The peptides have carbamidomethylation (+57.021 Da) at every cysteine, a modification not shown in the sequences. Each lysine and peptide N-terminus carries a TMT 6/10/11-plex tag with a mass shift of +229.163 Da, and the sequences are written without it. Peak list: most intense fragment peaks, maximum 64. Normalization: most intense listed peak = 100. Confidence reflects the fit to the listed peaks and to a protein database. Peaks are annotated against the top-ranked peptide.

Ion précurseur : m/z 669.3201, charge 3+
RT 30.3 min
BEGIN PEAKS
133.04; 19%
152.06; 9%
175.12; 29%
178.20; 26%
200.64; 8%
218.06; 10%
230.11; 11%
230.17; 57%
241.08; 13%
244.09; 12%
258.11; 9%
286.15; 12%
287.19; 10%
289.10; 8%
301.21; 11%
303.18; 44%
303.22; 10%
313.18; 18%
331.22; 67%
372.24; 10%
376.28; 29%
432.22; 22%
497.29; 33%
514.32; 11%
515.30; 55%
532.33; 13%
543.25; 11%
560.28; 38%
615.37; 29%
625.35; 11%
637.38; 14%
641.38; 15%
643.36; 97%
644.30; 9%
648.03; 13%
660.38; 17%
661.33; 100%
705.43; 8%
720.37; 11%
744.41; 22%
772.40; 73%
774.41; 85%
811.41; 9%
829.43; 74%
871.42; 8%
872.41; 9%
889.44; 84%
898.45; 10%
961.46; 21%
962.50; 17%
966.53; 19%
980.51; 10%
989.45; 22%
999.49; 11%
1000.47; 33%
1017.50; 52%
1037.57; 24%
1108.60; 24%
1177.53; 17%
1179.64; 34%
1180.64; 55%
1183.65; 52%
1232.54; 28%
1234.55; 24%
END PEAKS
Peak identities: 175.12 y1 +R, 303.18 y2 +Q, 432.22 y3 +E, 560.28 y4 +Q, 661.33 y5 +T, 774.41 y6 +L, 889.44 y7 +D, 1017.50 y8 +Q, 1177.53 y9 +C, 1234.55 y10 +G, 331.22 b1 +T, 515.30 b3 +PS, 643.36 b4 +Q, 772.40 b5 +E, 829.43 b6 +G, 989.45 b7 +C, 1232.54 b9 +QD, 286.15 y2-NH3, 543.25 y4-NH3, 644.30 y5-NH3, 871.42 y7-H2O, 872.41 y7-NH3, 999.49 y8-H2O, 1000.47 y8-NH3, 497.29 b3-H2O, 625.35 b4-H2O, 811.41 b6-H2O, 303.22 a1, 615.37 a4, 744.41 a5, 961.46 a7, 218.06 internal-GC, 230.11 internal-TQ, 244.09 internal-QD, 258.11 internal-QE, 289.10 internal-CQ, 133.04 immonium C(cam), 230.17 intact tag
Likeliest peptide: TPSQEGCQDLTQEQR
Certainty: very high, 99%
Alternatives: -
Elemental formula: C77[13C]4H133N24[15N]O32S; Calculated monoisotopic mass: 2004.9374 Da; Backbone bonds with an ion: 13 of 14; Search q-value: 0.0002; Source protein: Peroxisomal ATPase PEX1 (Pex1, Q5BL07); Location: 1180-1194; Observed mass: 2004.938 Da

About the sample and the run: The sample derives from Mus musculus. Sample details: run type: fraction series; material: liver; genotype: Hlcs floxed; time: 24 h fasted; tmt mix: eGFP-injected control and iCre-injected Hlcs liver knockout; fraction: 13. Digestion protease: trypsin. Instrument used: Orbitrap Fusion Lumos. Fragmentation used: HCD.